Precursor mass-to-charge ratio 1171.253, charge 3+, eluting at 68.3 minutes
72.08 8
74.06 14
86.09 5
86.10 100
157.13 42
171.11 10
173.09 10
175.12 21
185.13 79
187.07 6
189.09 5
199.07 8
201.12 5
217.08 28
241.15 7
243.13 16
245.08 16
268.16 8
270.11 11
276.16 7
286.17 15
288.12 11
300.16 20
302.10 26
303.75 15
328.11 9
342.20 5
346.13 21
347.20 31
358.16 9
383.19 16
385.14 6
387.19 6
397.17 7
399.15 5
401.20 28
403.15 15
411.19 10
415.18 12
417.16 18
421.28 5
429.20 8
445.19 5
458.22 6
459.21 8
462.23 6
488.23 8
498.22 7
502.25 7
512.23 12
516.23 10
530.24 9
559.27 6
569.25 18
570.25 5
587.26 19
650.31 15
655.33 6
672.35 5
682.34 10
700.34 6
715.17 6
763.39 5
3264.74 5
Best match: LATDEGLEVTDIQTGQGNLEDHLLSVLSTDATR
Estimated confidence: very likely, 90%
PTMs: none
Formula: C147H243N41O58
Intensity explained: 82%
Cleavages seen: 12 of 32
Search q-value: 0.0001
Source protein: ABC transporter ATP-binding protein (FTRO_0070210, A0A3F3HC81)
Precursor neutral mass: 3510.737 Da
Stretches of unproven order: L1-A2, E8-V26, S28-T29
Labelled peaks:
m/z 72.08: imm(V)
m/z 74.06: imm(T)
m/z 86.10: imm(L/I)
m/z 157.13: a2+
m/z 171.11: internal GL
m/z 173.09: internal AT
m/z 175.12: y1+
m/z 185.13: b2+
m/z 187.07: internal EG
m/z 189.09: internal ST
m/z 199.07: internal TD-H2O
m/z 201.12: internal VT
m/z 217.08: internal TD
m/z 243.13: internal LE
m/z 245.08: internal DE
m/z 268.16: b3-H2O+
m/z 270.11: internal ATD-H2O
m/z 276.16: y2+
m/z 286.17: b3+
m/z 288.12: internal ATD
m/z 300.16: internal EGL
m/z 302.10: internal DEG
m/z 342.20: internal LEV
m/z 347.20: y3+
m/z 383.19: b4-H2O+
m/z 401.20: b4+
m/z 403.15: internal TDEG
m/z 415.18: internal DEGL
m/z 417.16: internal ATDE
m/z 429.20: internal EGLE
m/z 445.19: internal EVTD
m/z 458.22: internal TDIQ
m/z 462.23: y4+
m/z 502.25: a5+
m/z 512.23: b5-H2O+
m/z 530.24: b5+
m/z 559.27: a6+
m/z 569.25: b6-H2O+
m/z 587.26: b6+
m/z 650.31: y6+
m/z 672.35: a7+
m/z 682.34: b7-H2O+
m/z 700.34: b7+
m/z 763.39: y7+

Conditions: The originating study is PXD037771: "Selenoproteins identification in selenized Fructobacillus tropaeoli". In terms of species, the sample is from Fructobacillus tropaeoli. Sample details: strain: CRL 2034; material: cell-free extract; medium: MRSf; time: 24 h growth; extract: size-exclusion chromatography selenium peak fraction, trypsin digest. Enzyme: trypsin. Which instrument and fragmentation? Q Exactive HF and HCD.